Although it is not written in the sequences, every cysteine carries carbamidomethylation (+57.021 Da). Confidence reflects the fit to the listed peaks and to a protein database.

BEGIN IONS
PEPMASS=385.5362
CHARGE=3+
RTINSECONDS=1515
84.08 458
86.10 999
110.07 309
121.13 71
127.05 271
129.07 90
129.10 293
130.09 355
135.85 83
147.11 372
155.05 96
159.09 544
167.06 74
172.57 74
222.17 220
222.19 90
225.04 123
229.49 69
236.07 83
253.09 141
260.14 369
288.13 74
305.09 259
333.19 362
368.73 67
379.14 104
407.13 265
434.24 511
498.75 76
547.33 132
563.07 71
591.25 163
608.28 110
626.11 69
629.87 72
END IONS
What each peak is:
- 84.08: imm K-NH3
- 86.10: imm L/I
- 110.07: imm H
- 129.10: y1-H2O
- 130.09: y1-NH3
- 147.11: y1
- 155.05: b2-NH3
- 159.09: imm W
- 253.09: DH internal
- 260.14: TW-CO internal
- 288.13: TW internal
- 333.19: y2
- 407.13: b4-NH3
- 434.24: y3
- 547.33: y4
- 591.25: b6-NH3
- 608.28: b6
Rank 1: GNDHLAITWK, 0.90
Chemical formula: C52H79N15O15 | Precursor error: -1.1 ppm | Matched intensity: 74% | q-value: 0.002 | Protein match: Transcription elongation factor Spt6 (SMACR_06525, A0A8S8ZCZ9) | Position in protein: 1244-1253 | Taxon: Sordaria macrospora | Order not fixed by the main ion series: G1-A6

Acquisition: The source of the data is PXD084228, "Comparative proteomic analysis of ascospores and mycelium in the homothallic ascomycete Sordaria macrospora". Organism: Sordaria macrospora. The sample: genotype: wild type; medium: SWG medium. Cleaved with trypsin. Acquisition: HCD on Q Exactive HF.